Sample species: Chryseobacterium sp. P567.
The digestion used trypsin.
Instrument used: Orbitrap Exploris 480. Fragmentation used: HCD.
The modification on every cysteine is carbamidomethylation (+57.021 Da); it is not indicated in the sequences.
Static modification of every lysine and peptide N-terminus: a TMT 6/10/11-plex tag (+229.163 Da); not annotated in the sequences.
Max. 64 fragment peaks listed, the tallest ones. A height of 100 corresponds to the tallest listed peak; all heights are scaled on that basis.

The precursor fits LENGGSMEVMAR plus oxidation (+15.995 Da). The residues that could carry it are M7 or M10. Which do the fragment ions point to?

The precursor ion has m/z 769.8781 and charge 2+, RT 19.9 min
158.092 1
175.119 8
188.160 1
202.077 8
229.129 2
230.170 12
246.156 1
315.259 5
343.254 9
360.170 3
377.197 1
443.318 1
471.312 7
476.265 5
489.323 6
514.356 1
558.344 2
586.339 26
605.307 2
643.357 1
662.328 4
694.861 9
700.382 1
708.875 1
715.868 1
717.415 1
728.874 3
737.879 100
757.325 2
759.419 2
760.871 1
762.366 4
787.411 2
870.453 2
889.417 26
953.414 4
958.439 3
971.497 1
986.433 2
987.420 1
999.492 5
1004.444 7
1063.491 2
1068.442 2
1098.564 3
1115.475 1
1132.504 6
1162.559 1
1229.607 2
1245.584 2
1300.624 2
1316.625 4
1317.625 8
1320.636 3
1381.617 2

The modification is assigned to M7: LENGGSM(+15.99)EVMAR. Evidence: y(4) at 476.265, y(5) at 605.307 and b(8) at 1063.491. Fits M7. Does not fit M10.

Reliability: 99%
Matched peaks:
parent-CH4SO 2+	737.879
b(3)	586.339
y(9)-CH4SO	889.417
intact tag	230.170
b(1)	343.254
y(1)	175.119
y(11)-CH4SO	1132.504
b(8)-CH4SO	999.492
a(1)	315.259
y(4)	476.265
y(9)	953.414
b(9)-CH4SO	1098.564
y(3)-NH3	360.170
b(8)	1063.491
a(6)	759.419
y(2)-NH3	229.129
b(6)	787.411
b(10)-CH4SO	1229.607
b(7)-CH4SO	870.453
a(3)	558.344
y(5)	605.307
parent-H2O 2+	760.871
y(3)	377.197
y(2)	246.156
y(1)-NH3	158.092
b(4)	643.357
b(9)	1162.559
b(5)	700.382